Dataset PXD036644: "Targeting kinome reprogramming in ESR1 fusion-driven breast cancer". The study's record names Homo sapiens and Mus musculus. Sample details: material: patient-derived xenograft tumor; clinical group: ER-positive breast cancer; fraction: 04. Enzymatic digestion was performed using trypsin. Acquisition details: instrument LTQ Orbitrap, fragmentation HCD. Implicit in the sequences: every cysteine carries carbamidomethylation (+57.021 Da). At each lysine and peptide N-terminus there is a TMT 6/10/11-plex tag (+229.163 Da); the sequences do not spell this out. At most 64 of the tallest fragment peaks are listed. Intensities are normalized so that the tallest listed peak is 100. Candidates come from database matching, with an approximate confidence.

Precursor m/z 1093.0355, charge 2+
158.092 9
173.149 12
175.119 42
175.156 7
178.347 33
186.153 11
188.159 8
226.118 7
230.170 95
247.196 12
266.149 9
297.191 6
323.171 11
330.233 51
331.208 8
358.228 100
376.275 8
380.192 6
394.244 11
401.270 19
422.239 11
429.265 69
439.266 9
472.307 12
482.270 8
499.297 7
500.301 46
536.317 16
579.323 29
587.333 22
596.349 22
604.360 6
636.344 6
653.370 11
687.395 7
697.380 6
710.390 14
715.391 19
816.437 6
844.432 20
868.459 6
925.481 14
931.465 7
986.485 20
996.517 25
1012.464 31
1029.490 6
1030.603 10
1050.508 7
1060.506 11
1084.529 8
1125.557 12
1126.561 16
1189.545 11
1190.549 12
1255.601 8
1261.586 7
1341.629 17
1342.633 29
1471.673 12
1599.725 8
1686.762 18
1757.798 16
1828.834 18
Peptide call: QAASQESEEAGGTGGPPAGVR (confidence 0.99)
Elemental formula: C86[13C]4H146N27[15N]O35
Bonds covered: 17 of 20
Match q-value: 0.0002
Protein match: KN motif and ankyrin repeat domain-containing protein 2 (KANK2, Q63ZY3)
Protein positions: 460-480
Taxon: Homo sapiens
Order taken from the database: G12-T13, P17-A18, G19-V20
Labelled peaks: 158.092 -> y1-NH3 | 175.119 -> y1 | 226.118 -> internal PAG | 230.170 -> intact tag | 266.149 -> internal PPA | 323.171 -> internal GPPA | 330.233 -> a1 | 331.208 -> y3 | 358.228 -> b1 | 401.270 -> a2 | 422.239 -> internal PPAGV | 429.265 -> b2 | 472.307 -> a3 | 482.270 -> y5-NH3 | 499.297 -> y5 | 500.301 -> b3 | 579.323 -> y6-NH3 | 587.333 -> b4 | 596.349 -> y6 | 636.344 -> y7-NH3 | 653.370 -> y7 | 687.395 -> a5 | 697.380 -> b5-H2O | 710.390 -> y8 | 715.391 -> b5 | 816.437 -> a6 | 844.432 -> b6 | 868.459 -> y10 | 925.481 -> y11 | 931.465 -> b7 | 996.517 -> y12 | 1060.506 -> b8 | 1084.529 -> prec-NH3++ | 1125.557 -> y13 | 1126.561 -> y13 isotope | 1189.545 -> b9 | 1190.549 -> b9 isotope | 1341.629 -> y15 | 1686.762 -> b16